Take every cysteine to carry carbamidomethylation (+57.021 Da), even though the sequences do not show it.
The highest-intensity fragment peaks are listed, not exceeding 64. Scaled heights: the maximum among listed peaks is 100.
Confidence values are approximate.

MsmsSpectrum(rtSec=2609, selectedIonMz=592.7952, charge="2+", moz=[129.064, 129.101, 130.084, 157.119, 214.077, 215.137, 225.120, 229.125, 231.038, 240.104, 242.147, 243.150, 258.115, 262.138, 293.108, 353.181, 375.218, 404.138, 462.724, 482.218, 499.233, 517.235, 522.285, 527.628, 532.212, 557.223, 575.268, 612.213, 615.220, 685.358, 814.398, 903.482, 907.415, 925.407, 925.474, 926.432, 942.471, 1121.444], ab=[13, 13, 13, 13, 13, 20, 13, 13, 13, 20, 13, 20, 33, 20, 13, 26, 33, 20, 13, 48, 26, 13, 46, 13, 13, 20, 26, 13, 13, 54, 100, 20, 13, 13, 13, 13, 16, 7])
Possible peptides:
#1 ELQEYFLDK (confidence 99%)
Mods: none; Molecular formula: C55H81N11O18; Theoretical neutral mass: 1183.5761 Da; Matched intensity: 52%; Backbone bonds with an ion: 6 of 8; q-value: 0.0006
Assignments:
129.101 → y1-H2O+
130.084 → y1-NH3+
215.137 → a2+
225.120 → b2-H2O+
242.147 → internal LQ
262.138 → y2+
353.181 → b3-H2O+
375.218 → y3+
462.724 → y7-H2O++
482.218 → b4-H2O+
522.285 → y4+
685.358 → y5+
814.398 → y6+
942.471 → y7+

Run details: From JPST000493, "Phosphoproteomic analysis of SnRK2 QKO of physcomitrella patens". Recorded for this sample: organism: Physcomitrella patens. The enzyme used for digestion was trypsin. The mass spectrometer used for acquisition was TripleTOF 5600.